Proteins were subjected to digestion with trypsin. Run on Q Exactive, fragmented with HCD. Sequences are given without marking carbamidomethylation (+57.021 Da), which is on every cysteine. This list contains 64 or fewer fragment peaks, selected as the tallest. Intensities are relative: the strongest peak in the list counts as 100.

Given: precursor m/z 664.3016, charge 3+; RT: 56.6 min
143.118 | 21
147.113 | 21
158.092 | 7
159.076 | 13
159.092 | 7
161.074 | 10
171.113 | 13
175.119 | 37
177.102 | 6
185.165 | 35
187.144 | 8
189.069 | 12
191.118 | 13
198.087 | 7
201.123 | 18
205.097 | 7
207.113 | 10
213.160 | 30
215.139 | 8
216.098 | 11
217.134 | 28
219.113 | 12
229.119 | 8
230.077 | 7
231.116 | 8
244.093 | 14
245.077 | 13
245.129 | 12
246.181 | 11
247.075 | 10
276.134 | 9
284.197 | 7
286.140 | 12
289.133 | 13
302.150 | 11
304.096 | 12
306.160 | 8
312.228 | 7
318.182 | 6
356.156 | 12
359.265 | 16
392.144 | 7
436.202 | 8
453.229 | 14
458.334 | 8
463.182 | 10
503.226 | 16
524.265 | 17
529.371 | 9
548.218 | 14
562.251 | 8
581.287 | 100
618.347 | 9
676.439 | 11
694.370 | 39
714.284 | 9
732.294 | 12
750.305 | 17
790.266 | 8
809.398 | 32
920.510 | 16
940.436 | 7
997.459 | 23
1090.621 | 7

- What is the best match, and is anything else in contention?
  TGGTGFGGDPFGMDLGAFMR [0.99]

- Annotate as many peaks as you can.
  143.118 -> int LG-CO | 158.092 -> y1-NH3+ | 159.076 -> b2+ | 161.074 -> int GM-CO | 171.113 -> int LG | 175.119 -> y1+ | 177.102 -> int GF-CO | 189.069 -> int GM | 191.118 -> int AF-CO | 198.087 -> b3-H2O+ | 201.123 -> int DL-CO | 205.097 -> int GF | 216.098 -> b3+ | 217.134 -> int PF-CO | 219.113 -> int AF | 229.119 -> int DL | 230.077 -> int GGD | 245.129 -> int PF | 247.075 -> int MD | 276.134 -> int GAF | 286.140 -> int DLG | 289.133 -> y2-NH3+ | 302.150 -> int PFG | 304.096 -> int GMD | 306.160 -> y2+ | 356.156 -> b5-H2O+ | 436.202 -> y3-NH3+ | 453.229 -> y3+ | 503.226 -> b6-H2O+ | 524.265 -> y4+ | 548.218 -> int PFGMD | 581.287 -> y5+ | 694.370 -> y6+ | 732.294 -> b9-H2O+ | 750.305 -> b9+ | 809.398 -> y7+ | 940.436 -> y8+ | 997.459 -> y9+
Apparently also in the isolation window: AGDADGDGMLGLDEFAVLVK [z=3] - 147.113 -> y1+ | 244.093 -> b3+ | 246.181 -> y2+ | 359.265 -> y3+ | 458.334 -> y4+ | 529.371 -> y5+ | 676.439 -> y6+ | 790.266 -> b9+ | 920.510 -> y8+ | 1090.621 -> y10+